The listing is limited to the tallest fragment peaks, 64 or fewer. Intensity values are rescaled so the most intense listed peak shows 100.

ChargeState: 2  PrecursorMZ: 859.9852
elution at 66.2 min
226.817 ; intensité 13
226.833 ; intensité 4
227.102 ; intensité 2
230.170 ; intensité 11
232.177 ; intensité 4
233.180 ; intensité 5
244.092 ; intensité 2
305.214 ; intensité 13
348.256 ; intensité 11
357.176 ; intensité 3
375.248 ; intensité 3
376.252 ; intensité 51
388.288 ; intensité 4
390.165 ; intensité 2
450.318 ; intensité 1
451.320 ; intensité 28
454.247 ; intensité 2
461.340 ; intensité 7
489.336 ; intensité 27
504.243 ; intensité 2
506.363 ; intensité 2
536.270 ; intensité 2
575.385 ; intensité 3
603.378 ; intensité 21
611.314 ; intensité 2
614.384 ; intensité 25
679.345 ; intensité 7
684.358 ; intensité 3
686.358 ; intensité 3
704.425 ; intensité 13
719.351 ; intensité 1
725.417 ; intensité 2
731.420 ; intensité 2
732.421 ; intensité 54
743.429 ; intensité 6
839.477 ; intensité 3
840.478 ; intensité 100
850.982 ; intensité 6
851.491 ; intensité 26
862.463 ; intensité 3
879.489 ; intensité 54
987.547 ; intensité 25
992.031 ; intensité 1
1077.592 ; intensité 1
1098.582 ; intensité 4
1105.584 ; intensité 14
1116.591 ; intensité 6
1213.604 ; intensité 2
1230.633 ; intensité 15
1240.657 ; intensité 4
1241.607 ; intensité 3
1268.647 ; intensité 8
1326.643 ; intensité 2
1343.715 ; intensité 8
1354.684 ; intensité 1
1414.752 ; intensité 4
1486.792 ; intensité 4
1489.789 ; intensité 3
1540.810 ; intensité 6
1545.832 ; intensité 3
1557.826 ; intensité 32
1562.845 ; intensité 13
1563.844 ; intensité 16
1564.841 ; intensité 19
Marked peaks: 840.478: y4; 732.421: b4; 879.489: b5; 376.252: b1; 451.320: y1; 489.336: b2; 851.491: a5; 987.547: y5; 614.384: y2; 603.378: b3; 1230.633: y7; 1105.584: b7; 305.214: cleaved tag; 704.425: a4; 348.256: a1; 1268.647: b8; 1343.715: y8; 461.340: a2; 850.982: precursor-H2O^2; 743.429: y3; 1116.591: y6; 1240.657: a8; 1098.582: y6-H2O; 575.385: a3; 862.463: b5-NH3; 357.176: int INE; 390.165: int PEY; 1213.604: y7-NH3; 227.102: int PE; 725.417: y3-H2O; 504.243: int INEF; 244.092: int NE; 1077.592: a7
Top candidate: [TMTpro]-AINEFPEYK[TMTpro] [99%]
Elemental formula: C68[13C]14H125N13[15N]4O22
Monoisotopic mass: 1717.9536 Da
Share of listed intensity explained: 75%
Backbone bonds with an ion: 8 of 8
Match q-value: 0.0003
Protein match: Aminoglycoside phosphotransferase domain-containing protein (Bd0154, Q6MRD4)
Species: Bdellovibrio bacteriovorus
Precursor neutral mass: 1717.956 Da
Order taken from the database: none

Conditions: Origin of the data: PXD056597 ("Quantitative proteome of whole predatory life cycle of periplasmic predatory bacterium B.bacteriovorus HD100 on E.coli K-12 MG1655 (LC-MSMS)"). In terms of species, the sample is from Bdellovibrio bacteriovorus HD100. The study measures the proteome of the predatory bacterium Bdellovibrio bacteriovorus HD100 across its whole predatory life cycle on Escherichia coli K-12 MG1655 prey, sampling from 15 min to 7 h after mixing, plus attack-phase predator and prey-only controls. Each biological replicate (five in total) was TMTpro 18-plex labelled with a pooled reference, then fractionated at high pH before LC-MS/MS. Experimental condition: strain: HD100 and K-12 MG1655; material: cell pellet; genotype: wild type; medium: Ca/HEPES buffer. Protease: trypsin. The data come from Orbitrap Fusion Lumos.